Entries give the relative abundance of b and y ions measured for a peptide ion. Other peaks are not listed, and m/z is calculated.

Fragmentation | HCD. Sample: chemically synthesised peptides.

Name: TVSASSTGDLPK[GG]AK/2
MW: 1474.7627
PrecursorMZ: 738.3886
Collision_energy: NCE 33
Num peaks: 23
147.113 4 y1
201.123 40 b2
218.150 6 y2
288.155 15 b3
359.193 2 b4
446.225 3 b5
460.288 7 y3
472.264 1 y8++
515.780 2 y9++
533.257 1 b6
557.341 100 y4
559.296 1 y10++
638.331 1 y12++
670.425 33 y5
691.326 1 b8
785.452 10 y6
806.353 1 b9
842.473 36 y7
943.521 29 y8
1030.553 30 y9
1117.585 36 y10
1188.622 11 y11
1275.654 31 y12

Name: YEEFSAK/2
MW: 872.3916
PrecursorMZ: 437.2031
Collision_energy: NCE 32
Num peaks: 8
147.113 31 y1
218.150 38 y2
293.113 32 b2
305.182 72 y3
422.156 7 b3
452.250 54 y4
581.293 96 y5
710.336 100 y6

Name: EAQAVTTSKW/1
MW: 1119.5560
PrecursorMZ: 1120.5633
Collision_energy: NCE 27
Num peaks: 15
329.146 27 b3
333.192 13 y2
400.183 60 b4
420.224 12 y3
499.251 67 b5
521.272 39 y4
600.299 29 b6
622.320 100 y5
701.346 22 b7
721.388 26 y6
788.378 24 b8
792.425 19 y7
916.473 23 b9
920.484 10 y8
991.521 13 y9

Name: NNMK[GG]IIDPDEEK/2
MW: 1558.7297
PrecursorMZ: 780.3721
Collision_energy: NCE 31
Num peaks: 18
147.113 8 y1
229.093 40 b2
276.155 9 y2
360.134 15 b3
405.198 5 y3
600.809 4 y9++
602.271 11 b4
617.278 100 y5
666.329 15 y10++
715.356 14 b5
723.351 8 y11++
732.305 32 y6
828.440 6 b6
845.389 42 y7
943.467 7 b7
958.473 56 y8
1200.611 22 y9
1331.651 8 y10

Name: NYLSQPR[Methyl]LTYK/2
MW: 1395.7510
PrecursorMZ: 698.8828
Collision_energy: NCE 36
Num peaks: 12
147.113 11 y1
278.114 48 b2
310.176 11 y2
391.198 31 b3
411.224 3 y3
524.308 2 y4
560.330 13 y9++
641.861 3 y10++
791.477 58 y6
919.536 19 y7
1006.568 100 y8
1119.652 62 y9

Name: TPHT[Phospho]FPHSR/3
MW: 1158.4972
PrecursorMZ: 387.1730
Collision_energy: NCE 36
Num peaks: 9
175.119 47 y1
199.108 10 b2
200.109 8 y3++
248.635 44 y4++
262.151 71 y2
399.210 72 y3
481.206 4 y7++
496.263 100 y4
643.331 38 y5

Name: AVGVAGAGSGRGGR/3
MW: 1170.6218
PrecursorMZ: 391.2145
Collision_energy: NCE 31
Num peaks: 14
171.113 10 b2
175.119 3 y1
228.134 9 b3
289.162 2 y3
323.673 2 y7++
359.191 2 y8++
387.702 17 y9++
423.220 50 y10++
472.755 7 y11++
501.265 100 y12++
550.800 2 y13++
646.338 1 y7
774.397 1 y9
845.434 2 y10

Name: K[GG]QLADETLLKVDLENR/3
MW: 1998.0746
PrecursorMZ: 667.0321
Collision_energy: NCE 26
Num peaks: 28
175.119 3 y1
289.162 14 y2
371.204 17 b2
418.204 4 y3
437.243 15 y7++
484.288 13 b3
493.785 13 y8++
507.267 3 b8++
531.289 10 y4
555.325 5 b4
600.851 12 y10++
646.315 25 y5
665.372 12 y11++
670.352 3 b5
677.390 9 b11++
722.886 11 y12++
734.904 4 b12++
745.384 37 y6
758.404 45 y13++
799.394 7 b6
814.946 100 y14++
855.967 10 b14++
873.479 21 y7
878.976 14 y15++
900.442 9 b7
986.563 11 y8
1013.526 13 b8
1126.610 15 b9

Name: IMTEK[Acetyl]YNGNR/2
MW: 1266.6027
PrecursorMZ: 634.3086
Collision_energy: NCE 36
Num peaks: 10
175.119 31 y1
245.132 23 b2
346.183 26 y3
460.226 43 y4
623.290 73 y5
793.395 75 y6
922.438 44 y7
979.455 14 b8
1023.485 100 y8
1154.526 30 y9